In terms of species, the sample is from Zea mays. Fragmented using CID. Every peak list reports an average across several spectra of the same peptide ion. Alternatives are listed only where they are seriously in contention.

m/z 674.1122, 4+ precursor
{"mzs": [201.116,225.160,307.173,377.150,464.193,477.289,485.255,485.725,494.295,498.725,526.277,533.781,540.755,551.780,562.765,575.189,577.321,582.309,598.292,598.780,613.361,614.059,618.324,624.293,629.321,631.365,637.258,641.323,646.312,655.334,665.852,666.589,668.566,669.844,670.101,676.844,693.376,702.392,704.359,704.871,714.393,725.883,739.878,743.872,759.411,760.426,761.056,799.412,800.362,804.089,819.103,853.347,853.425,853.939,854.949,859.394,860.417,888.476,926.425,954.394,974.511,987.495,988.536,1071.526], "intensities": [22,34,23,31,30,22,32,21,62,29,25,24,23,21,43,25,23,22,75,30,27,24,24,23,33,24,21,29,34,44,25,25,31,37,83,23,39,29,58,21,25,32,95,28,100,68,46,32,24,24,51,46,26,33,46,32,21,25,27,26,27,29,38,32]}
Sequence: KLTAYHESGHAIVALNTQGAHPIHK
Match probability: 0.99
Modified residues: none | Monoisotopic mass: 2692.4198 Da | Bond coverage: 15 of 24 | Residues whose order the peaks leave open: K1-Y5, E7-G9, T17-Q18, P22-I23, H24-K25
Fragment ions: 759.411 is y7, 739.878 is b14^2+, 670.101 is precursor-17^4+ 13C, 598.292 is b11^2+, 760.426 is y7 13C, 494.295 is y4, 704.359 is b13^2+, 562.765 is b10^2+, 693.376 is y13^2+, 988.536 is y9, 669.844 is precursor-17^4+, 225.160 is b2-17, 646.312 is b12-17^2+, 853.939 is y16^2+, 485.255 is b9-18^2+, 702.392 is y6, 987.495 is b9, 853.425 is b16^2+, 714.393 is b6, 804.089 is b23^3+, 631.365 is y5, 577.321 is b5, 477.289 is y4-17, 704.871 is b13^2+ 13C, 485.725 is b9-17^2+, 551.780 is y10^2+